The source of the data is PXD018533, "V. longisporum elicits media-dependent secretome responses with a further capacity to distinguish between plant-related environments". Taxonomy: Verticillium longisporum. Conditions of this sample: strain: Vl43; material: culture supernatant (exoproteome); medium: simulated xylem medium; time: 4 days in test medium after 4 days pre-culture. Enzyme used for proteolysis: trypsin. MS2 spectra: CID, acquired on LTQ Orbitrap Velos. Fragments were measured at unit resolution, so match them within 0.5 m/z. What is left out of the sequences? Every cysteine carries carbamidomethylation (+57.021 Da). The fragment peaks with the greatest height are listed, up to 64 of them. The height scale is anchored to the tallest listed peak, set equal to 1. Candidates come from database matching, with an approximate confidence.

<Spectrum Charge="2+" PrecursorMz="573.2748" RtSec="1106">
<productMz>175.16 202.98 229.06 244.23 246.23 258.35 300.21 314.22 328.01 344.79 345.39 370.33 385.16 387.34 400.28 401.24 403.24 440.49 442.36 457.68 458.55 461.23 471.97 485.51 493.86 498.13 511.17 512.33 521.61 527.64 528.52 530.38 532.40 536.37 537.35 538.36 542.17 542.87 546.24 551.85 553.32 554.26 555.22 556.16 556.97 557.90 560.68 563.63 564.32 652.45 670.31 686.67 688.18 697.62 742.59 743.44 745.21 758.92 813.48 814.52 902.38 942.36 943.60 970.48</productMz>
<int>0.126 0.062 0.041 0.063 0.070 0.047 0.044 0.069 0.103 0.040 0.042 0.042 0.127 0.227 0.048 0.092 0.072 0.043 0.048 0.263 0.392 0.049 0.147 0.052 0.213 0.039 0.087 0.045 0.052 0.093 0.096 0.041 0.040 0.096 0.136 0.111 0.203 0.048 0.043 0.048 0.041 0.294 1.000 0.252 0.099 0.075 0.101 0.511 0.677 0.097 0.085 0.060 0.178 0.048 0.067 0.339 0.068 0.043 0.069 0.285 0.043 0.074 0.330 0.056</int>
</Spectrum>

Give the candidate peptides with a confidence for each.
TTEAGDLGPER, probability 99%

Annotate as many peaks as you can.
564.32: parent-H2O++ | 458.55: y4 | 743.44: y7 | 943.60: y9 | 814.52: y8 | 688.18: b7 | 385.16: b4-H2O | 175.16: y1 or a2 | 401.24: y3 | 670.31: b7-H2O | 403.24: b4 | 314.22: b3-H2O | 442.36: b5-H2O | 553.32: y5-H2O

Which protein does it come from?
Alpha-galactosidase CBM13 domain-containing protein (BN1708_012442, A0A0G4L9L4), residues 89 to 99.

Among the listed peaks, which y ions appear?
y3, y4, y7, y8 and y9.

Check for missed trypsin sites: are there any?
None.

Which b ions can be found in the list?
b4 and b7.